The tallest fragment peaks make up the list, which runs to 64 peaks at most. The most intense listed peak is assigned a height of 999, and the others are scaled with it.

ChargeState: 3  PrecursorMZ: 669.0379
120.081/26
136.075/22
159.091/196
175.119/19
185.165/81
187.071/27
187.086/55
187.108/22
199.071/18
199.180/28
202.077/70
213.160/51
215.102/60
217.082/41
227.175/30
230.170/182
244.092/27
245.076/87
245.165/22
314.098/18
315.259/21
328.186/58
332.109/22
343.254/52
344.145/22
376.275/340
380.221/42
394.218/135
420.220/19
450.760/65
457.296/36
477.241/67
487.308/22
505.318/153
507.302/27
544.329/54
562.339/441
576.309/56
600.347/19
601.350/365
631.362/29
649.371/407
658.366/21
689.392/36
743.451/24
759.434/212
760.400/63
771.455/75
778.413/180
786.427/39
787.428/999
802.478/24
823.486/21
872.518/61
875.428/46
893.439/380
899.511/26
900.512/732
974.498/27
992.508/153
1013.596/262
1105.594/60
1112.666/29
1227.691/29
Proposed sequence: (tmt)-INSGWILVDESGEK(tmt) (0.99)
Modifications: a TMT 6/10/11-plex tag on the N-terminus and a TMT 6/10/11-plex tag on K14; Molecular formula: C84[13C]8H147N19[15N]2O28; Calculated mass: 2004.0934 Da; Precursor error: -0.7 ppm; Explained intensity: 87%; Bond coverage: 13 of 13; Neutral mass: 2004.092 Da; Order not fixed by the main ion series: none
What each peak is: 159.09: imm W, 185.17: internal-LV-CO, 187.07: internal-GE, 187.11: internal-VD-CO, 199.07: internal-ES-H2O, 199.18: internal-IL-CO, 213.16: internal-LV, 215.10: internal-VD, 217.08: internal-ES, 227.18: internal-IL, 230.17: whole tag, 245.08: internal-DE, 314.10: internal-DES-H2O, 315.26: a1, 328.19: internal-LVD, 332.11: internal-DES, 343.25: b1, 344.15: internal-VDE, 376.28: y1, 457.30: b2, 487.31: y2-H2O, 505.32: y2, 544.33: b3, 562.34: y3, 601.35: b4, 631.36: y4-H2O, 649.37: y4, 759.43: a5, 760.40: y5-H2O, 778.41: y5, 787.43: b5, 872.52: a6, 875.43: y6-H2O, 893.44: y6, 900.51: b6, 974.50: y7-H2O, 992.51: y7, 1013.60: b7, 1105.59: y8, 1112.67: b8, 1227.69: b9

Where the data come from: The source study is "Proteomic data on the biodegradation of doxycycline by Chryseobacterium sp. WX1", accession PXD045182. The sample derives from Chryseobacterium sp. P567. Sample details: strain: WX1; material: cells; time: 24 h; medium: doxycycline degradation medium. The protease here was trypsin. The instrument in this experiment was Orbitrap Exploris 480; ions were fragmented by HCD.